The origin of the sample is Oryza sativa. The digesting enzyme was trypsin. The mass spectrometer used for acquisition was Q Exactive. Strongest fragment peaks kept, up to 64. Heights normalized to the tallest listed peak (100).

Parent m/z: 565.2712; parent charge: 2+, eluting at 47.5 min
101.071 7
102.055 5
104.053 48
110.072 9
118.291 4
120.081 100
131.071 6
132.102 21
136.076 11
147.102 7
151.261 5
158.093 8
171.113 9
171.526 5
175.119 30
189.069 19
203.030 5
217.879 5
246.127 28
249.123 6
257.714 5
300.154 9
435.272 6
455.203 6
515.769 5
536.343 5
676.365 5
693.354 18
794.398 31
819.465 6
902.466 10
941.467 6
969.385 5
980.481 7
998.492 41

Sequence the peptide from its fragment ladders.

From precursor m/z 565.2712 and charge 2+, the neutral mass comes to 1128.528 Da.

Stepping through the y ions from the C-terminus, beginning from water plus a proton (19.018):
y1 175.119: +156.101 = R
y3 435.272: +260.153 = perhaps F + L/I (order unknown)
y5 693.354: +258.082 = possibly E + E
y6 794.398: +101.044 = T
y7 941.467: +147.069 = F
y8 998.492: +57.025 = G
Going from the last y ion to the whole peptide (MH+): 131.04 = M

These steps get as far as MGFT[258.082 Da][260.153 Da]R, leaving the gaps open.

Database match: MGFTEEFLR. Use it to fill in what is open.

258.082 Da is EE, whose residues add up to 258.085.
260.153 Da is FL, whose residues add up to 260.152.
The whole peptide comes to 1128.527 Da, against 1128.528 measured.

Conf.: 0.99
Matched peaks:
- F immonium, 120.081
- M immonium, 104.053
- y8, 998.492
- y6, 794.398
- y1, 175.119
- b2, 189.069
- y5, 693.354
- y1-NH3, 158.093
- y8-H2O, 980.481
- y7, 941.467
- internal-FT, 249.123
- y3, 435.272
- E immonium, 102.055